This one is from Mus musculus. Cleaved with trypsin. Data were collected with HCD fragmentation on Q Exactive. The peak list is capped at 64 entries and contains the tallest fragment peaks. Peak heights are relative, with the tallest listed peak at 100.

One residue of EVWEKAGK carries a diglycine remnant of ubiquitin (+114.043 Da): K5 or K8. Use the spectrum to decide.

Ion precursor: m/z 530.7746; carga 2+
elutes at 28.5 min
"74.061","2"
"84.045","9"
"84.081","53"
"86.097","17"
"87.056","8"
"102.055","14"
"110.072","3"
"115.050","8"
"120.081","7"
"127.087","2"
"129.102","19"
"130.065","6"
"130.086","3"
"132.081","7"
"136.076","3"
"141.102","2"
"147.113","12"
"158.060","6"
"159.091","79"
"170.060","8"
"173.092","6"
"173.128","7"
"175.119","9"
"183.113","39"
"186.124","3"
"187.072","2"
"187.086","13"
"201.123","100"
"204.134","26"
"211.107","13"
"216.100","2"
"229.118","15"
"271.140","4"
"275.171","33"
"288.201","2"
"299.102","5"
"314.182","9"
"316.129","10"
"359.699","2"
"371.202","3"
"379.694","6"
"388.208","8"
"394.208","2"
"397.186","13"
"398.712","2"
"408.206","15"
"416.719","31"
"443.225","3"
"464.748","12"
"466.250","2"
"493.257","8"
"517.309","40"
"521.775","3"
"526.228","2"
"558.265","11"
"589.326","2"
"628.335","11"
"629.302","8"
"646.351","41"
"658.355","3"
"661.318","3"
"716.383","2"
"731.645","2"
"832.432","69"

Take y1 at 147.113, y2 at 204.134 and y3 at 275.171: this evidence fits K5 and not K8. The position is K5, as in EVWEK(gg)AGK.

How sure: 99%
Peaks accounted for:
- 84.045: imm E-H2O
- 84.081: imm K-NH3
- 102.055: a1
- 129.102: y1-H2O
- 130.086: y1-NH3
- 147.113: y1
- 159.091: imm W
- 186.124: y2-H2O
- 201.123: a2
- 204.134: y2
- 211.107: b2-H2O
- 229.118: b2
- 275.171: y3
- 314.182: int(K(gg)A)
- 316.129: int(WE)
- 371.202: int(K(gg)AG)
- 397.186: b3-H2O
- 408.206: y6-NH3++
- 416.719: y6++
- 443.225: int(EK(gg)A)
- 466.250: y7++
- 517.309: y4
- 526.228: b4-H2O
- 558.265: int(WEK(gg))
- 628.335: y5-H2O
- 629.302: int(WEK(gg)A)
- 646.351: y5
- 832.432: y6